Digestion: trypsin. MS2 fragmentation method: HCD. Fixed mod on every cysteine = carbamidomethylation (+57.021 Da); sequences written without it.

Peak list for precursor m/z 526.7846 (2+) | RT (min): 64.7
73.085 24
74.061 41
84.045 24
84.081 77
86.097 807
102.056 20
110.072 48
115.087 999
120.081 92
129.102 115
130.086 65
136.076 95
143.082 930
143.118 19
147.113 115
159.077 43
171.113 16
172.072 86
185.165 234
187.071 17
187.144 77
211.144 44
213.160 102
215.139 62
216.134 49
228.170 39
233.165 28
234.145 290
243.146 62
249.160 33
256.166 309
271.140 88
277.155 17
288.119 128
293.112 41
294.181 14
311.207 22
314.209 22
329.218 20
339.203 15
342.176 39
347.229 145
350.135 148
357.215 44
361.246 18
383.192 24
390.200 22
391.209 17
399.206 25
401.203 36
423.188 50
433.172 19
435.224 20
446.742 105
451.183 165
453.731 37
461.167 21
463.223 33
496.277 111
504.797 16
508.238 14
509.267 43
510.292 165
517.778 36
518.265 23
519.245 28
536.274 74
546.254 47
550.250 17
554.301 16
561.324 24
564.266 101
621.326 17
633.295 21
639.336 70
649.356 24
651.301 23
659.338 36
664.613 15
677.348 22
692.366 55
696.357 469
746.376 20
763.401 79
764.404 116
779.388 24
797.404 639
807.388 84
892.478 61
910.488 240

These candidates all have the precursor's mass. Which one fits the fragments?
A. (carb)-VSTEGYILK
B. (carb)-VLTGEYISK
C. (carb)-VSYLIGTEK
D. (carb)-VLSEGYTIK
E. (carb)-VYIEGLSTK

Selected: B, (carb)-VLTGEYISK.

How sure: 0.99
Matched peaks: 74.061 (immonium T), 84.045 (immonium E-H2O), 84.081 (immonium K-NH3), 86.097 (immonium L/I), 102.056 (immonium E), 115.087 (a1), 129.102 (y1-H2O), 130.086 (y1-NH3), 136.076 (immonium Y), 143.082 (b1), 147.113 (y1), 159.077 (internal TG), 187.071 (internal GE), 187.144 (internal LT-CO), 215.139 (internal LT), 216.134 (y2-H2O), 228.170 (a2), 234.145 (y2), 249.160 (internal YI-CO), 256.166 (b2), 277.155 (internal YI), 288.119 (internal TGE), 293.112 (internal EY), 329.218 (a3), 339.203 (b3-H2O), 347.229 (y3), 350.135 (internal GEY), 357.215 (b3), 390.200 (y7-H2O^2), 399.206 (y7^2), 401.203 (internal LTGE), 446.742 (y8-H2O^2), 451.183 (internal TGEY), 463.223 (internal GEYI), 510.292 (y4), 517.778 (parent-H2O^2), 621.326 (y5-H2O), 639.336 (y5), 696.357 (y6), 779.388 (y7-H2O), 797.404 (y7), 892.478 (y8-H2O), 910.488 (y8)